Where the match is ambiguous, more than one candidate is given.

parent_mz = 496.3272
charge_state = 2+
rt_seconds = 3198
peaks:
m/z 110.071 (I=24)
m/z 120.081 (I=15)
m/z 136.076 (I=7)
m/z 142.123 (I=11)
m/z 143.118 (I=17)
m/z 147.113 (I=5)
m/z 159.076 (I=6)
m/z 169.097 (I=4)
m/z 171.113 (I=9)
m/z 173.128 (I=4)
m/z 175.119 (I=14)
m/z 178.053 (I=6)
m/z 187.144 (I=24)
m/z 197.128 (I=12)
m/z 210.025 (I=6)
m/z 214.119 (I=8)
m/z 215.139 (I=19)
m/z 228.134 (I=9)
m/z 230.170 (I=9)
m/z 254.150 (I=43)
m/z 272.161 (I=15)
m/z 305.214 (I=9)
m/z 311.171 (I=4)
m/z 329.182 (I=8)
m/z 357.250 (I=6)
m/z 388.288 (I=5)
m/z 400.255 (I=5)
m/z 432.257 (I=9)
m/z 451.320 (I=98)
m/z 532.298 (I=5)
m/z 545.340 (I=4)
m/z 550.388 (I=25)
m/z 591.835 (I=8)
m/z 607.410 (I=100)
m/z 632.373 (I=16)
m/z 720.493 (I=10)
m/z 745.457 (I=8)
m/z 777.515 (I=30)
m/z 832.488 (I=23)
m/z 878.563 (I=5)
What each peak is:
ion	m/z
y1+	451.320
y2+	550.388
y3+	607.410
y4+	720.493
y5+	777.515
y6+	878.563
b2+	215.139
b3+	272.161
b2-H2O+	197.128
b3-H2O+	254.150
a2+	187.144
internal-GL-CO	143.118
internal-TG	159.076
internal-GL	171.113
internal-GLG	228.134
internal-TGLG	329.182
cleaved tag	305.214
Peptide call: ITGLGVK[TMTpro]
Confidence: near certain
Precursor error: +0.0 ppm
Cleavages seen: 6 of 6
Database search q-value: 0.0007
Taxon: Mus musculus

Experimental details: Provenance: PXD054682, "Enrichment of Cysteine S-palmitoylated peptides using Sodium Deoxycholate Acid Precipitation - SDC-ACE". Species listed for the study: Acyrthosiphon pisum and Mus musculus. The sample: material: tissue membrane protein fraction (pooled TMT mix of six tissues); tmt channels: kidney, heart, brain, liver, brown adipose tissue, white adipose tissue (2 replicates each), tissue mixture; extract: SDC-ACE enriched de-palmitoylated peptides; method: TMTpro labelling, high pH RP fractionation, Orbitrap Exploris 480, HCD; fraction: high pH fraction 05. Enzyme: trypsin. For these spectra the fragmentation method was HCD.